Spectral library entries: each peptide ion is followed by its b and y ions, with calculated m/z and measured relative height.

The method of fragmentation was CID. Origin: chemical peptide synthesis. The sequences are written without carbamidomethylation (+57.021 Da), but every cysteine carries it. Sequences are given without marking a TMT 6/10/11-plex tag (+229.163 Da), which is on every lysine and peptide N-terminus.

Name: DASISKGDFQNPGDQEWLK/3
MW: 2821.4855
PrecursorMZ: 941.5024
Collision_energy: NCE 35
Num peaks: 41
345.197 13 b1
376.276 23 y1
416.234 5 b2
489.360 19 y2
503.266 10 b3
530.824 9 b6++
559.335 4 b7++
601.324 20 y8++
616.350 100 b4
658.346 3 y9++
675.439 36 y3
690.382 9 b9++
703.382 5 b5
754.411 31 b10++
804.482 16 y4
811.433 87 b11++
859.959 5 b12++
888.470 11 b13++
945.984 68 b14++
1010.013 11 b15++
1047.567 10 y6
1060.640 14 b6
1074.534 43 b16++
1104.078 10 y15++
1104.589 22 y7
1117.662 2 b7
1160.620 7 y16++
1167.574 20 b17++
1201.641 68 y8
1204.137 12 y17++
1224.116 21 b18++
1232.689 15 b8
1239.655 28 y18++
1315.684 14 y9
1379.757 3 b9
1443.743 2 y10
1507.816 7 b10
1590.811 22 y11
1621.859 15 b11
1762.860 2 y13
1890.960 2 b14

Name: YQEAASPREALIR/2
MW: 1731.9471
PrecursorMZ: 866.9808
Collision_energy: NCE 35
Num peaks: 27
393.234 24 b1
472.324 48 y4
521.292 29 b2
542.317 14 y10++
566.801 5 b8++
601.367 24 y5
606.838 10 y11++
631.322 5 b9++
650.335 81 b3
666.841 14 b10++
670.868 14 y12++
721.372 38 b4
723.383 43 b11++
757.468 5 y6
779.925 100 b12++
792.409 52 b5
854.521 14 y7
879.441 48 b6
941.553 14 y8
1012.590 10 y9
1083.627 48 y10
1132.595 14 b8
1212.670 10 y11
1261.637 38 b9
1340.728 5 y12
1445.759 10 b11
1558.843 62 b12

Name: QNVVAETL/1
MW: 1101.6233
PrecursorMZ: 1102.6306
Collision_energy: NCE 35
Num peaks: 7
358.229 7 b1
472.272 19 b2
571.340 43 b3
670.409 62 b4
741.446 48 b5
870.488 100 b6
971.536 68 b7

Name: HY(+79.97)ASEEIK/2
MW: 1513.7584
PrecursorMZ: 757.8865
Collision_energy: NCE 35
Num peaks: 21
367.229 27 b1
374.226 2 y4++
376.276 100 y1
384.668 4 b4++
417.742 8 y5++
453.261 1 y6++
489.360 94 y2
513.710 9 b6++
570.252 9 b7++
574.776 3 y7++
610.259 37 b2
618.402 46 y3
681.296 43 b3
747.445 20 y4
768.328 9 b4
834.477 45 y5
897.371 42 b5
905.514 60 y6
1026.413 91 b6
1139.497 82 b7
1148.544 58 y7

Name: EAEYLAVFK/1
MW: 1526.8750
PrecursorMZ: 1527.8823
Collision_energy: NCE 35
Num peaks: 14
430.250 2 b2
523.344 20 y2
559.292 22 b3
622.413 14 y3
693.450 18 y4
722.356 40 b4
806.534 12 y5
835.440 55 b5
906.477 100 b6
969.597 20 y6
1005.545 97 b7
1098.640 7 y7
1152.614 38 b8
1169.677 32 y8